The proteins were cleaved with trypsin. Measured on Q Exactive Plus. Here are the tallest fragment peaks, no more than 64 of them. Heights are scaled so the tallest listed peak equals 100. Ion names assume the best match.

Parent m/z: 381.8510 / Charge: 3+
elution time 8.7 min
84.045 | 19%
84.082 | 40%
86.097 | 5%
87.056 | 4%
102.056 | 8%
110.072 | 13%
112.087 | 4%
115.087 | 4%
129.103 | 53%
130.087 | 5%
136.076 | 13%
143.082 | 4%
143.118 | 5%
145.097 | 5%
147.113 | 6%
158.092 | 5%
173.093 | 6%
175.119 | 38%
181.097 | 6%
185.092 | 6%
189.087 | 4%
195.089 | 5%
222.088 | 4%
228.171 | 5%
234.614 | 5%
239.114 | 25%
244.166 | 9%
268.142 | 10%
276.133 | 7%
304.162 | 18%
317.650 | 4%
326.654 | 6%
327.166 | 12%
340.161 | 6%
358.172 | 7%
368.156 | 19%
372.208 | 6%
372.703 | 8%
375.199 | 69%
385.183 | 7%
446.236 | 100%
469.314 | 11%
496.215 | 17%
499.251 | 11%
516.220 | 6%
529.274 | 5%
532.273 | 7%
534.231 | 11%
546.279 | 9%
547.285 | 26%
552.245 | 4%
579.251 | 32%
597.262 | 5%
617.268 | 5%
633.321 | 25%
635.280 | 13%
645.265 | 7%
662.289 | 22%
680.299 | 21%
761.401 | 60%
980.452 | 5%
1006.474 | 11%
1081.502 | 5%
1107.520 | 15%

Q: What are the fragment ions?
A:
84.045 imm E-H2O
102.056 imm E
110.072 imm H
112.087 imm R-NH3
115.087 internal AA-CO
143.082 internal AA
145.097 internal TA-CO
158.092 y1-NH3
173.093 internal TA
175.119 y1
239.114 b2
304.162 y2
340.161 a3
358.172 y3-NH3
368.156 b3
375.199 y3
385.183 b7^2
446.236 y4
496.215 b4
529.274 y5-H2O
547.285 y5
579.251 b5-H2O
597.262 b5
680.299 b6-H2O

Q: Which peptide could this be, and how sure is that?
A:
* THEQTTAAER	99%

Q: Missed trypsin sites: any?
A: Zero missed sites.

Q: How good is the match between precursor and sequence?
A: The mass error is -0.4 ppm, as the calculated m/z is 381.8511.

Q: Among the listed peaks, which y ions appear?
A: y1, y2, y3, y4 and y5.

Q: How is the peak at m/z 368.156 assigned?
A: You are looking at b3 at m/z 368.156, which corresponds to the first 3 residues (THE), charge 1+.